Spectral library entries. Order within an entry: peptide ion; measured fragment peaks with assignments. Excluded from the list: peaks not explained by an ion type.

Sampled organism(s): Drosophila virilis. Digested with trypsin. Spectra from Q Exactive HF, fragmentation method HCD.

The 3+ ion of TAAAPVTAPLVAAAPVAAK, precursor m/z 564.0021
129.103 47 <y1-H2O>
145.098 62 <y3++>
173.092 66 <b2>
201.124 71 <y2-NH3>
244.130 82 <b3>
268.166 20 <int. APV>
280.167 24 <int. PVT-H2O>
298.176 21 <int. PVT>
339.205 21 <int. AAPV>
485.308 93 <y5>
493.281 16 <b6-H2O>
556.345 23 <y6>
627.382 65 <y7>
683.375 19 <b8>
698.422 100 <y8>
797.483 61 <y9>
1007.626 45 <y11>
Estimated confidence: 99%

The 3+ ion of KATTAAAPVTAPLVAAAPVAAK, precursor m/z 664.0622
169.134 19 <int. PV-CO>
183.149 50 <int. PL-CO>
197.129 9 <int. PV>
211.144 58 <int. PL>
268.166 25 <int. APV>
289.187 25 <y3>
310.213 19 <int. PLV>
339.202 22 <int. AAPV>
356.703 21 <b8++>
381.251 15 <int. APLV>
447.757 28 <b10-H2O++>
456.757 13 <b10++>
483.277 16 <b11-H2O++>
485.309 81 <y5>
492.282 7 <b11++>
504.318 15 <y11++>
523.327 18 <int. PLVAAA>
540.802 9 <b12++>
544.309 9 <b6>
556.348 31 <y6>
615.347 100 <b7>
627.382 56 <y7>
698.420 90 <y8>
797.491 75 <y9>
811.472 29 <b9>
894.505 29 <b10-H2O>
910.568 19 <y10>
912.522 20 <b10>
965.540 16 <b11-H2O>
983.550 59 <b11>
1007.629 60 <y11>
Estimated confidence: 99%